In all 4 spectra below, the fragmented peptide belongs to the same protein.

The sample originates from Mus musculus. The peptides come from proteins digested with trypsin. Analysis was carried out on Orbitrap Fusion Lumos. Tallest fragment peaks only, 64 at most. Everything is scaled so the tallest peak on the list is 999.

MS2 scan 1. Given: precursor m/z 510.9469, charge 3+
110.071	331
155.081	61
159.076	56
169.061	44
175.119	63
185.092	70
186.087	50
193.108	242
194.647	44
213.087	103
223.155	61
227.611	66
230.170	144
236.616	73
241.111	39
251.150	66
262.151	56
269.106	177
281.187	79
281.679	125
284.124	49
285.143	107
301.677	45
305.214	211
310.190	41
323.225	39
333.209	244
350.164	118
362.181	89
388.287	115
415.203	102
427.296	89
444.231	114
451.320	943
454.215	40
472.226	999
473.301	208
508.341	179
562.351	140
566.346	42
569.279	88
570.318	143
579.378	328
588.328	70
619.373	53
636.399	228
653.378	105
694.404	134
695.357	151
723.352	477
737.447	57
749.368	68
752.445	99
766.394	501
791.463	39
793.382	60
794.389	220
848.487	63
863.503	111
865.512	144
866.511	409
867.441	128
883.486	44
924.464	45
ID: RGNSGPPGATGQK[+304.2071] (confidence 99%)
Labelled peaks: y1 at 451.320 | y2 at 579.378 | y3 at 636.399 | y4 at 737.447 | y6 at 865.512 | b4 at 415.203 | b5 at 472.226 | b5++ at 236.616 | b6 at 569.279 | b6++ at 285.143 | b8 at 723.352 | b8++ at 362.181 | b9 at 794.389 | y2-NH3 at 562.351 | y2-NH3++ at 281.679 | y3-NH3 at 619.373 | y3-NH3++ at 310.190 | y5-NH3 at 791.463 | b5-H2O at 454.215 | b5-H2O++ at 227.611 | a5 at 444.231 | a8 at 695.357 | a9 at 766.394 | int GP at 155.081 | int TG at 159.076 | int GQ at 186.087 | cleaved tag at 305.214

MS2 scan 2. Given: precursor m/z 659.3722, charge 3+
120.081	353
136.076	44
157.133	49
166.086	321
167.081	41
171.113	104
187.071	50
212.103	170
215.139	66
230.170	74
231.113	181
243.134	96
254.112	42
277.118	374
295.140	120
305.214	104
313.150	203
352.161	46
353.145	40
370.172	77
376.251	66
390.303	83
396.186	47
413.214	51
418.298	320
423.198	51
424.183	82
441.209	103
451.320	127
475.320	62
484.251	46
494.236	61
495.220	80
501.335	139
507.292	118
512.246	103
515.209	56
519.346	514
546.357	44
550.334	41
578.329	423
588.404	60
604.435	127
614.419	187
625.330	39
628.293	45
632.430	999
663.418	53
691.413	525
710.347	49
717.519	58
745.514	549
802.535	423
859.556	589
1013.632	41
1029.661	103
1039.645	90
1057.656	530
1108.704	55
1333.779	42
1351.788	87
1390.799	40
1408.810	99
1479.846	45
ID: [+304.2071]-LTLLGGPTPNTGAALEF (confidence 99%)
Labelled peaks: y1 at 166.086 | b1 at 418.298 | b2 at 519.346 | b3 at 632.430 | b4 at 745.514 | b5 at 802.535 | b6 at 859.556 | b8 at 1057.656 | y2-H2O at 277.118 | b2-H2O at 501.335 | b3-H2O at 614.419 | b8-H2O at 1039.645 | b11-H2O at 1351.788 | b12-H2O at 1408.810 | b13-H2O at 1479.846 | a1 at 390.303 | a3 at 604.435 | a4 at 717.519 | a8 at 1029.661 | int LG at 171.113 | int PN at 212.103 | int TL at 215.139 | int LE at 243.134 | int TPN-H2O at 295.140 | int TPN at 313.150 | int PNTG at 370.172 | int PNTGA at 441.209 | int PNTGAA at 512.246 | immonium F at 120.081 | cleaved tag at 305.214

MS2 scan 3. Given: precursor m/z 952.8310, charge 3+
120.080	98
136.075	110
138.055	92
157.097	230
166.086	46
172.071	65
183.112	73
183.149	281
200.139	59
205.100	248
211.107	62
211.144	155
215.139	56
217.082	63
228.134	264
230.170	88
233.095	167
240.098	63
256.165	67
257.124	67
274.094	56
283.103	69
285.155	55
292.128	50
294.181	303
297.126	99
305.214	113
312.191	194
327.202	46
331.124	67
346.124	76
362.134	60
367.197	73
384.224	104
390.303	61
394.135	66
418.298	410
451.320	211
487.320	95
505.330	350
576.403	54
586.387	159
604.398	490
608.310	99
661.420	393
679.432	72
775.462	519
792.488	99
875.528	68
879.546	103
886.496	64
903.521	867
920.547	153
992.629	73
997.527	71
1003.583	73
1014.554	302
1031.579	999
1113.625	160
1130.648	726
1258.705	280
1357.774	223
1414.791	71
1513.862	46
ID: [+304.2071]-LSVGNQQVQVGVVQYSEEPITMF (confidence 99%)
Labelled peaks: y1 at 166.086 | y2 at 297.126 | y5 at 608.310 | b1 at 418.298 | b2 at 505.330 | b3 at 604.398 | b4 at 661.420 | b5 at 775.462 | b6 at 903.521 | b7 at 1031.579 | b8 at 1130.648 | b9 at 1258.705 | b10 at 1357.774 | b11 at 1414.791 | b12 at 1513.862 | b2-H2O at 487.320 | b3-H2O at 586.387 | b6-NH3 at 886.496 | b7-NH3 at 1014.554 | b8-NH3 at 1113.625 | a1 at 390.303 | a3 at 576.403 | a6 at 875.528 | a7 at 1003.583 | int VG at 157.097 | int GN at 172.071 | int PI-CO at 183.149 | int QV-CO at 200.139 | int TM-CO at 205.100 | int PI at 211.144 | int IT at 215.139 | int SE at 217.082 | int QV at 228.134 | int TM at 233.095 | int VGV at 256.165 | int QQ at 257.124 | int QVG at 285.155 | int QY at 292.128 | int PIT-H2O at 294.181 | int PIT at 312.191 | int VQV at 327.202 | int SEE at 346.124 | int VQVG at 384.224 | immonium F at 120.080 | immonium Y at 136.075 | cleaved tag at 305.214

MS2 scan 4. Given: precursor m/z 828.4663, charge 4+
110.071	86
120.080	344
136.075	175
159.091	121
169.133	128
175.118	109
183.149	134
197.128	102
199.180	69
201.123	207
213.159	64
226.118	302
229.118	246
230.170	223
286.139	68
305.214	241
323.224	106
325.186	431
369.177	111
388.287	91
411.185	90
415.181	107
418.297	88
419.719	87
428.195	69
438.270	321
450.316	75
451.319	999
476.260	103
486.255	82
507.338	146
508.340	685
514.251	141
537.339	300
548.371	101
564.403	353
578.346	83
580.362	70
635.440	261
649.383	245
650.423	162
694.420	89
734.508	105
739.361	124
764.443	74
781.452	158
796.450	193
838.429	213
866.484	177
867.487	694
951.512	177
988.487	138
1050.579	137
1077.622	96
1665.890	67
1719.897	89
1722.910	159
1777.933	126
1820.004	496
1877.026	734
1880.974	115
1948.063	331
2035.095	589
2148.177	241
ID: VEEGVPQVLVLISAGPSSDEIRDSVVALK[+304.2071] (confidence 99%)
Labelled peaks: y1 at 451.319 | y2 at 564.403 | y3 at 635.440 | y4 at 734.508 | y14 at 1820.004 | y15 at 1877.026 | y16 at 1948.063 | y17 at 2035.095 | y18 at 2148.177 | b2 at 229.118 | b4 at 415.181 | b5 at 514.251 | b7 at 739.361 | b8 at 838.429 | b9 at 951.512 | b10 at 1050.579 | a2 at 201.123 | a5 at 486.255 | int VP-CO at 169.133 | int VP at 197.128 | int VL at 213.159 | int PQ at 226.118 | int EGV at 286.139 | int VPQ at 325.186 | int PQVL at 438.270 | int PQVLV at 537.339 | int PQVLVL at 650.423 | cleaved tag at 305.214

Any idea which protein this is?
Collagen alpha-3(VI) chain (Col6a3, E9PWQ3).